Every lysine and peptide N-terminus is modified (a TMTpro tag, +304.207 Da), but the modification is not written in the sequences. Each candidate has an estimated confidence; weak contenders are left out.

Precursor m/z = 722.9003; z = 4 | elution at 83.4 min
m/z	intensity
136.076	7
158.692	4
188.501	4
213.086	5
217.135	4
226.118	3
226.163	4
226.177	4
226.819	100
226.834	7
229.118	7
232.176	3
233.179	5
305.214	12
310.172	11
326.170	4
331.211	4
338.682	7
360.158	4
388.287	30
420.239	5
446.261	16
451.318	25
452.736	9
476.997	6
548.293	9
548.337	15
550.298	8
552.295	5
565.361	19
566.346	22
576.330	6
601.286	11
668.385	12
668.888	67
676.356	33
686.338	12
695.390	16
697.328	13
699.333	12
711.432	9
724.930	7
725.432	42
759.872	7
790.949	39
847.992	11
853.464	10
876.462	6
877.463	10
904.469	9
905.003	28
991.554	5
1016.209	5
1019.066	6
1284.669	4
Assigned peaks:
451.318: y1 +K
226.163: y1(2+)
565.361: y2 +N
420.239: b1 +D
548.293: b2 +Q
676.356: b4 +AG
904.469: b6 +ID
668.888: b7(2+) +K
725.432: b8(2+) +I
790.949: b9(2+) +M
905.003: b11(2+) +ID
1019.066: b13(2+) +LD
548.337: y2-NH3
229.118: internal ID
360.158: internal MID
305.214: whole tag
Match: DQAGIDKIMIDLDGTENK
Probability: 99%
Monoisotopic mass: 2887.5783 Da
Precursor mass error: -2.1 ppm
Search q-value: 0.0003
Precursor neutral mass: 2887.572 Da
Order not shown by the fragments: A3-G4, I5-D6, I10-D11, L12-D13, G14-E16

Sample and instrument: The protease used was trypsin. Spectra from Orbitrap Fusion Lumos.